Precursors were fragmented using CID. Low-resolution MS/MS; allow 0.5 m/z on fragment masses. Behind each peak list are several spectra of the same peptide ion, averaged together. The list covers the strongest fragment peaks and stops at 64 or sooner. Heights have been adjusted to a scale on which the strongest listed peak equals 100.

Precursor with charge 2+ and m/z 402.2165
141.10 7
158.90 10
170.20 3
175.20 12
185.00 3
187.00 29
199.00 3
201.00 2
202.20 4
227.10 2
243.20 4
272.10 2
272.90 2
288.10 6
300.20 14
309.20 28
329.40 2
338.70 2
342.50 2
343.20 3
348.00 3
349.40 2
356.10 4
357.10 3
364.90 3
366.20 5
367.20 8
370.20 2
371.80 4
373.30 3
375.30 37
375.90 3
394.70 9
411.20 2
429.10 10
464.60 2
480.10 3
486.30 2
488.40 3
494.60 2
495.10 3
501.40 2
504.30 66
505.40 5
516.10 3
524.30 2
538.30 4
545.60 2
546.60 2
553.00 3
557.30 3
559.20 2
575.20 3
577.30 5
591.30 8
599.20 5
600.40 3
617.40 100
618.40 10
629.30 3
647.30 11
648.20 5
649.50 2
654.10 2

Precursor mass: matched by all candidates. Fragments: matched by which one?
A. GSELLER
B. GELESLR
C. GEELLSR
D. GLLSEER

Candidate B.

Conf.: 99%
Interpreted peaks:
- y1 +R, 175.20
- y3 +SL, 375.30
- y4 +E, 504.30
- y5 +L, 617.40
- y5++, 309.20
- b2 +GE, 187.00
- b3 +L, 300.20
- b4 +E, 429.10
- b6 +SL, 629.30
- y4-H2O, 486.30
- b4-H2O, 411.20
- a3, 272.10
- y4 M+1, 505.40
- y5 M+1, 618.40